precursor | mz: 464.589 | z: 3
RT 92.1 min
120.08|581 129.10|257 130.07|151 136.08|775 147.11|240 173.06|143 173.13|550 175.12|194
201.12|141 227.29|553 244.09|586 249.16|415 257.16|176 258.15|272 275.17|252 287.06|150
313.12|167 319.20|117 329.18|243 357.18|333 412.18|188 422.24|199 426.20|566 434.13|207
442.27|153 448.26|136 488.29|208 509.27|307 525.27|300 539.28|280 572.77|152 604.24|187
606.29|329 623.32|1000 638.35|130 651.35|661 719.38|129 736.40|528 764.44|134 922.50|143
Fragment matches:
147.11  y(1)
275.17  y(2)
422.24  y(3)
509.27  y(4)
623.32  y(5)
736.40  y(6)
922.50  y(8)
357.18  b(4)
129.10  y(1)-H2O
257.16  y(2)-H2O
606.29  y(5)-NH3
719.38  y(6)-NH3
539.28  b(6)-H2O
638.35  b(7)-H2O
201.12  a(2)
258.15  a(3)
329.18  a(4)
244.09  int. N[+0.9840]GA
120.08  F immonium
Best hit: IN[+0.9840]GALSVINSFQK, probability 0.98
Chemical formula: C62H102N16O20 | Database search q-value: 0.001 | Measured neutral mass: 1390.745 Da

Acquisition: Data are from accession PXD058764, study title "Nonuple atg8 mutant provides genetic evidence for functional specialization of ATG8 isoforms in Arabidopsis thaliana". The biological source of the sample is Arabidopsis thaliana. Recorded for this sample: strain: Col-0; material: seedlings, 7-day-old; extract: streptavidin pull-down of biotinylated proteins, on-bead trypsin digest. enzyme=trypsin. The measurements used Orbitrap Exploris 480 as the mass spectrometer and HCD for fragmentation.